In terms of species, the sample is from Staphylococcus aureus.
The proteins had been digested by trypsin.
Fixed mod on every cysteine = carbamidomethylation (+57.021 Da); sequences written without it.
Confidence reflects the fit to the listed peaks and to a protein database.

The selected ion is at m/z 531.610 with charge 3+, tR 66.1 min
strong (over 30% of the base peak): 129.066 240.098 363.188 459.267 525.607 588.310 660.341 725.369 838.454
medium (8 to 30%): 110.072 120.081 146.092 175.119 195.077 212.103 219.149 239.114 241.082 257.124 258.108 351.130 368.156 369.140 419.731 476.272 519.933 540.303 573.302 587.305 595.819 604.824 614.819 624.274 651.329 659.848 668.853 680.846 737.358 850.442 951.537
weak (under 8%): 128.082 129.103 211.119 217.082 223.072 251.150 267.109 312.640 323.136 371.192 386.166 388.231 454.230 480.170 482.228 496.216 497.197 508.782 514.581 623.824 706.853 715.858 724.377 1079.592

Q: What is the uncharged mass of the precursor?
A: 1591.808 Da, from (m/z − 1.00728) × 3.

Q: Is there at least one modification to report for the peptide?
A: None to report.

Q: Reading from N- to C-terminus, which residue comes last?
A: R (arginine).

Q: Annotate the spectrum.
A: y6 725.369; y6 2+ 363.188; y5 588.310; precursor-H2O 3+ 525.607; b2-NH3 240.098; y7 838.454; y11-NH3 2+ 660.341; y4 459.267; Imm-H 110.072; b5-H2O 624.274; y7 2+ 419.731; b6-H2O 737.358; y10-H2O 2+ 595.819; y8 2+ 476.272; internal QE 258.108; y11-H2O 2+ 659.848; b3-NH3 368.156; y10 2+ 604.824; b7-H2O 850.442; y1 175.119; y8 951.537; b2 257.124; y11 2+ 668.853; b2-H2O 239.114; y9 2+ 540.303; internal QQE 386.166; b4-H2O 496.216; y3 388.231; b4-NH3 497.197; internal EQI 371.192; y9 1079.592; internal HE 267.109; internal IH 251.150

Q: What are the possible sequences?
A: QQQEQIIHEANVR, 99%

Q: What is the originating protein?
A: ATP synthase subunit b (atpF, Q99SF1), residues 99 to 111.

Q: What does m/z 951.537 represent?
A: m/z 951.537 is labelled y8, which refers to the last 8 residues (IIHEANVR), charge 1+.

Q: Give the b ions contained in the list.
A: b2.

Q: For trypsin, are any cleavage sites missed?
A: Zero missed sites.